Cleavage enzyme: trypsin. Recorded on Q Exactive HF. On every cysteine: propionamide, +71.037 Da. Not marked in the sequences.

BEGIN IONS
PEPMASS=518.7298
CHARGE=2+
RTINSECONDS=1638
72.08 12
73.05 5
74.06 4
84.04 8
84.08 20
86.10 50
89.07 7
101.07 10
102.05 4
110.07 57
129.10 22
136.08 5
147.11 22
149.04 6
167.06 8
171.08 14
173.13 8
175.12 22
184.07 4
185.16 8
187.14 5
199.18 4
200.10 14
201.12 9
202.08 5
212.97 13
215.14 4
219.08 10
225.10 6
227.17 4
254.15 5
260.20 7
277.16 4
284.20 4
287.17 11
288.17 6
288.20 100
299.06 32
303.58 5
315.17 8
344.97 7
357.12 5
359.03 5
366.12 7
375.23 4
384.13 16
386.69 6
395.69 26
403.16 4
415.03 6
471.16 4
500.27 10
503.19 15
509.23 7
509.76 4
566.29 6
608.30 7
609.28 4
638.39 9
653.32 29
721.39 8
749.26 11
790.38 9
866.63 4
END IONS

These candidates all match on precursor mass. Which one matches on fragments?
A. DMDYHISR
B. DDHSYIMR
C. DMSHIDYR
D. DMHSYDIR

D
Matched fragment ions of the b and y series: 4 for A, 1 for B, 5 for C and 9 for D.

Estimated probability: 0.99
Peaks accounted for:
* 86.10 = imm. L/I
* 110.07 = imm. H
* 136.08 = imm. Y
* 175.12 = y1
* 219.08 = a2
* 225.10 = internal-HS
* 288.20 = y2
* 366.12 = b3-H2O
* 384.13 = b3
* 386.69 = y6-H2O^2+
* 395.69 = y6^2+
* 471.16 = b4
* 503.19 = internal-HSYD
* 566.29 = y4
* 653.32 = y5
* 749.26 = b6
* 790.38 = y6